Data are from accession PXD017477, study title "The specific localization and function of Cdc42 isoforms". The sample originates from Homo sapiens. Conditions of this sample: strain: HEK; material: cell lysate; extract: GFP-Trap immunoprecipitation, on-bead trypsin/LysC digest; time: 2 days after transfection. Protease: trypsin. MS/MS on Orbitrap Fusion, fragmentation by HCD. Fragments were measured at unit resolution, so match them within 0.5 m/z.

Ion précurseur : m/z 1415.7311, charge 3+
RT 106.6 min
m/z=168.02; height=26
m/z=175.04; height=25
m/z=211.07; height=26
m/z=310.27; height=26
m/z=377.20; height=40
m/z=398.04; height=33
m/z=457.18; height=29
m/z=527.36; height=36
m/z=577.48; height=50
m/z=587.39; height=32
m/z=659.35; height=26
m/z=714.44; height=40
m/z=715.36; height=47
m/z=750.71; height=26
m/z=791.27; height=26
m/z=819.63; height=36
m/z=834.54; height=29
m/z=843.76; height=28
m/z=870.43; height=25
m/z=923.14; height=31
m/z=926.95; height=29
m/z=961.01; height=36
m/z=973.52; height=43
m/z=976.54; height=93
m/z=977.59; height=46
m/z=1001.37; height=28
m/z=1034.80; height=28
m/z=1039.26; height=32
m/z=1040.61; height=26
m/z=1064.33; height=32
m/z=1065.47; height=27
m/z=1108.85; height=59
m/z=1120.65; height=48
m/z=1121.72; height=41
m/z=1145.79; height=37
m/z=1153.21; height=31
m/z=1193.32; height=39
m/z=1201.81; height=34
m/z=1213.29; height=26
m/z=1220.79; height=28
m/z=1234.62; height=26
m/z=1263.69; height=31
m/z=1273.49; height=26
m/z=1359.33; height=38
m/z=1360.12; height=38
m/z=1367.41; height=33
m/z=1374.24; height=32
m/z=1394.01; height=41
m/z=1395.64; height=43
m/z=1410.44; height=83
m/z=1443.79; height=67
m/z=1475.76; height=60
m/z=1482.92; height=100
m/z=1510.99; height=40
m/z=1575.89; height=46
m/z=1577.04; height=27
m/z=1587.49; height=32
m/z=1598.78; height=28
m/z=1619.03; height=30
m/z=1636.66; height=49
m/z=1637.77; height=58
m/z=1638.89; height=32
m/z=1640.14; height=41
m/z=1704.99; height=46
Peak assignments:
175.04,y1 +R
377.20,y3 +TT
577.48,y5 +SI
819.63,y7 +EL
1120.65,y10 +STI
1575.89,y14
1273.49,y33^3
976.54,b8
750.71,b13^2
923.14,b16^2 +SQE
1213.29,y32-18^3 or y32-17^3
977.59,b8+i
1121.72,y10+i
1577.04,y14+i
Possible identities:
1) RLASYWAQPQDALSQEVSPEVWKDVQLSTIELSITTR | probable
Chemical formula: C189H298N50O61 | Calculated mass: 4244.1754 Da | Precursor error: -0.9 ppm | Explained intensity: 23% | Backbone bonds with an ion: 10 of 36 | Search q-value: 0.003 | Taxon: Homo sapiens